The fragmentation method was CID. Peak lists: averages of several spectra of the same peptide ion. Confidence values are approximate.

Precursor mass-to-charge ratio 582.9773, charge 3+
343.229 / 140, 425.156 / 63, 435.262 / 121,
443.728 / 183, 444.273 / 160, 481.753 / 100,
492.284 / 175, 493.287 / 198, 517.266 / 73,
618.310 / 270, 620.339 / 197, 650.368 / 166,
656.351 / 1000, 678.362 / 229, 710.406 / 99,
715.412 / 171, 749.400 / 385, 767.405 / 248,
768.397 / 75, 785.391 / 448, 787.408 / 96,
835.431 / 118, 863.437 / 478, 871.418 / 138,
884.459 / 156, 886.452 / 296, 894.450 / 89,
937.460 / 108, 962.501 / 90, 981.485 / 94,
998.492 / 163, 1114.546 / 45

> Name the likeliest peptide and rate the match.
HLALGWANVEPDTPVK
Confidence: 99%

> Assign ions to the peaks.
343.23: y3
435.26: b4
444.27: y4
481.75: b9++
492.28: b5
650.37: a6
656.35: y6
678.36: b6
749.40: b7
785.39: y7
835.43: a8
863.44: b8
884.46: y8
962.50: b9
981.49: y9-NH3
998.49: y9

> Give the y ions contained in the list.
y3, y4, y6, y7, y8 and y9.

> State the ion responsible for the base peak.
You are looking at y6 at m/z 656.351, which corresponds to the last 6 residues (PDTPVK), charge 1+.

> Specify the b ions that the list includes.
b4, b5, b6, b7, b8 and b9.